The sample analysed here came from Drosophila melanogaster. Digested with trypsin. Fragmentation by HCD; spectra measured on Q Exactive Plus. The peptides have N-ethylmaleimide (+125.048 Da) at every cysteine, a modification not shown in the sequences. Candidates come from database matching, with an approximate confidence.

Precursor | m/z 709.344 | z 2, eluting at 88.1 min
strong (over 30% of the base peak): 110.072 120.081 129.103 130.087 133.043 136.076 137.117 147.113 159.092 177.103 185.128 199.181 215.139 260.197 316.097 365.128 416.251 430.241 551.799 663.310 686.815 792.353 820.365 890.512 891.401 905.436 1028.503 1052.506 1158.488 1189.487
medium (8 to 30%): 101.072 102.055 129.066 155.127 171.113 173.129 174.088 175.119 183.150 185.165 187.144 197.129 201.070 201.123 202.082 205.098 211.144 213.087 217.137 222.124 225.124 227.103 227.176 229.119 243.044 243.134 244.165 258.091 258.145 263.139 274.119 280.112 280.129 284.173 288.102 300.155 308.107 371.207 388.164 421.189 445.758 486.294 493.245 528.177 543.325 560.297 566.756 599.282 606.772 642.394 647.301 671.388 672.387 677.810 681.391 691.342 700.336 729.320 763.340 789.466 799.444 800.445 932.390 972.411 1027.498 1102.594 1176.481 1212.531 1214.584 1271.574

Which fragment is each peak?
102.055 -> imm(E) | 120.081 -> imm(F) | 129.103 -> y1-H2O | 130.087 -> y1-NH3 | 147.113 -> y1 | 201.070 -> a1 | 260.197 -> y2 | 288.102 -> a2 | 316.097 -> b2 | 445.758 -> y7²⁺ | 486.294 -> y4 | 528.177 -> b4 | 551.799 -> y9²⁺ | 642.394 -> y5 | 700.336 -> p-H2O²⁺ | 789.466 -> y6 | 890.512 -> y7 | 932.390 -> b7 | 1102.594 -> y9 | 1158.488 -> b9 | 1271.574 -> b10

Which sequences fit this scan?
1) CSPDTFRPELK: confident

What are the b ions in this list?
b2, b4, b7, b9 and b10.

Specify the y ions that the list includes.
y1, y2, y4, y5, y6, y7 and y9.